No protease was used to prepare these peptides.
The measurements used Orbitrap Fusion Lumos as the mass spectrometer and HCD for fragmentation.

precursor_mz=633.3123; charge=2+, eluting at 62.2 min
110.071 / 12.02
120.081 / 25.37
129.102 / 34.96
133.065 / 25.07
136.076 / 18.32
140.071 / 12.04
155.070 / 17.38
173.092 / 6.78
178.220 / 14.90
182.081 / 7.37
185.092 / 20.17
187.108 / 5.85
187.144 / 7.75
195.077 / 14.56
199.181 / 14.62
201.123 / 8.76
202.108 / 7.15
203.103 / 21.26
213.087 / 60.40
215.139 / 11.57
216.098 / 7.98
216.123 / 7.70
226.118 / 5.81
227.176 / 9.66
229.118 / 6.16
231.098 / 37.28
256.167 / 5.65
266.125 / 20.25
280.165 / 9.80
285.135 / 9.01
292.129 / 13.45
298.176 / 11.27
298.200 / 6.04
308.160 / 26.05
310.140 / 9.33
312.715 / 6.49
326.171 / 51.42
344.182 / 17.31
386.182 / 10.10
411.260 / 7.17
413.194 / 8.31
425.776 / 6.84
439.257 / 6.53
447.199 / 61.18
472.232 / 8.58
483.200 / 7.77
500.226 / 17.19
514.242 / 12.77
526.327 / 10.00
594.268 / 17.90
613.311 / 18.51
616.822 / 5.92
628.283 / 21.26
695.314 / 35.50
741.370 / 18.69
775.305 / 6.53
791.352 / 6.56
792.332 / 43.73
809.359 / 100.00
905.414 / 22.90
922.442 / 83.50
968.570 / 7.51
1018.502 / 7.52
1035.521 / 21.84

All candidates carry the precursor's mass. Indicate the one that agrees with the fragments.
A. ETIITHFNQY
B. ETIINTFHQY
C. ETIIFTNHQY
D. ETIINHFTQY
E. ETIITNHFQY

Choice B, ETIINTFHQY. Looking at matched b and y ions, we get 7 for A, 10 for B, 8 for C, 8 for D and 8 for E.

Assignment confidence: 0.99
Labelled peaks:
| m/z | ion |
|---|---|
| 110.071 | H immonium |
| 120.081 | F immonium |
| 136.076 | Y immonium |
| 182.081 | y1 |
| 187.144 | int. TI-CO |
| 199.181 | int. II-CO |
| 203.103 | a2 |
| 213.087 | b2-H2O |
| 215.139 | int. TI |
| 216.098 | int. NT |
| 227.176 | int. II |
| 231.098 | b2 |
| 266.125 | int. HQ |
| 285.135 | int. FH |
| 292.129 | y2-H2O |
| 310.140 | y2 |
| 326.171 | b3-H2O |
| 344.182 | b3 |
| 386.182 | int. TFH |
| 413.194 | int. FHQ |
| 439.257 | b4-H2O |
| 447.199 | y3 |
| 500.226 | int. NTFH |
| 514.242 | int. TFHQ |
| 594.268 | y4 |
| 695.314 | y5 |
| 791.352 | y6-H2O |
| 792.332 | y6-NH3 |
| 809.359 | y6 |
| 905.414 | y7-NH3 |
| 922.442 | y7 |
| 1018.502 | y8-NH3 |
| 1035.521 | y8 |